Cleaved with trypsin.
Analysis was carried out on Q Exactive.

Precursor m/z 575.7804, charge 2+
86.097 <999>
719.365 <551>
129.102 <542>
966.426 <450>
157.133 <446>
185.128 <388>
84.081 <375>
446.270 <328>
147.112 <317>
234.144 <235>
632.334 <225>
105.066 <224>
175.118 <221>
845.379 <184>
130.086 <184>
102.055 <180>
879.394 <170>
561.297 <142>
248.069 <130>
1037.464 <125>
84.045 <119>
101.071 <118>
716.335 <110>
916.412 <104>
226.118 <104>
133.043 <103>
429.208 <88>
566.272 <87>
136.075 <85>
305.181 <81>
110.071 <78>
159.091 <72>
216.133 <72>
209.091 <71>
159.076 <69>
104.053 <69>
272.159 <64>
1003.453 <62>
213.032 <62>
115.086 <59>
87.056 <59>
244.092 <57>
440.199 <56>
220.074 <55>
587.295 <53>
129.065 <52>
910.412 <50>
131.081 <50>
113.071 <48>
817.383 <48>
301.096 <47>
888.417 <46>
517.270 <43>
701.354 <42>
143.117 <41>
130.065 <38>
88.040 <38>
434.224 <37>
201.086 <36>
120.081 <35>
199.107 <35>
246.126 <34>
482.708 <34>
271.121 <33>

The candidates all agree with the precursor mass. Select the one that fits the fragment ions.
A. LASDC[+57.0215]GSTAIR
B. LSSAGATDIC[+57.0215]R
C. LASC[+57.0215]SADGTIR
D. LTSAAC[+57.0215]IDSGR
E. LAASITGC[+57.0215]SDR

Option C, LASC[+57.0215]SADGTIR.

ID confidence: 0.99
Fragment ions: 86.097 (imm(L/I)), 719.365 (y7), 966.426 (y9), 157.133 (a2), 185.128 (b2), 446.270 (y4), 632.334 (y6), 175.118 (y1), 879.394 (y8), 561.297 (y5), 248.069 (int SC[+57.0215]), 1037.464 (y10), 133.043 (imm(C(cam))), 159.076 (int AS), 272.159 (b3), 244.092 (int ADG), 440.199 (y8(2+)), 220.074 (int SC[+57.0215]-28), 131.081 (int AS-28), 701.354 (y7-18), 88.040 (imm(D))